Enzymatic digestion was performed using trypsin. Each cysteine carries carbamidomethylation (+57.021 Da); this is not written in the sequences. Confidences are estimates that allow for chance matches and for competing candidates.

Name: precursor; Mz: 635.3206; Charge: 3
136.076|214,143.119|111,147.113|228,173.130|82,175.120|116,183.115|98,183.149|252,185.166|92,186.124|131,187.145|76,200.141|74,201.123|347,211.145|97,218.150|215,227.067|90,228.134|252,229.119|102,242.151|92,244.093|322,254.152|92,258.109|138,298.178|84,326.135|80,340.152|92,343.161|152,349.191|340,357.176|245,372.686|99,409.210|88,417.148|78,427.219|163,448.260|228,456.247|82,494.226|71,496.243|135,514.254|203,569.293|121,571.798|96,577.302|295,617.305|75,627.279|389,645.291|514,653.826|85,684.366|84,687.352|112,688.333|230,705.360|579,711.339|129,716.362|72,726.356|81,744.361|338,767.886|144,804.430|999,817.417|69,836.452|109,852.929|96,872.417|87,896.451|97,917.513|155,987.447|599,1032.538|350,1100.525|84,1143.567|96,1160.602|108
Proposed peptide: PISESMVQDIVQEVMAK
Reliability: almost certain
PTMs: none | Theoretical neutral mass: 1902.9431 Da | Mass error: -1.6 ppm | Bonds covered: 15 of 16 | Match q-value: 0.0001 | Precursor neutral mass: 1902.940 Da | Order taken from the database: P1-I2
Peak annotations: 147.113 [y1], 183.149 [a2], 200.141 [y2-H2O], 201.123 [y2-NH3], 211.145 [b2], 218.150 [y2], 228.134 [internal VQ], 229.119 [internal DI], 244.093 [internal QD], 258.109 [internal QE], 298.178 [b3], 343.161 [internal VQD], 349.191 [y3], 357.176 [internal QDI], 409.210 [b4-H2O], 427.219 [b4], 448.260 [y4], 456.247 [internal VQDI], 496.243 [b5-H2O], 514.254 [b5], 571.798 [y10-H2O²⁺], 577.302 [y5], 627.279 [b6-H2O], 645.291 [b6], 687.352 [y6-H2O], 688.333 [y6-NH3], 705.360 [y6], 716.362 [a7], 726.356 [b7-H2O], 744.361 [b7], 804.430 [y7], 872.417 [b8], 917.513 [y8], 987.447 [b9], 1032.538 [y9], 1100.525 [b10], 1143.567 [y10-NH3], 1160.602 [y10]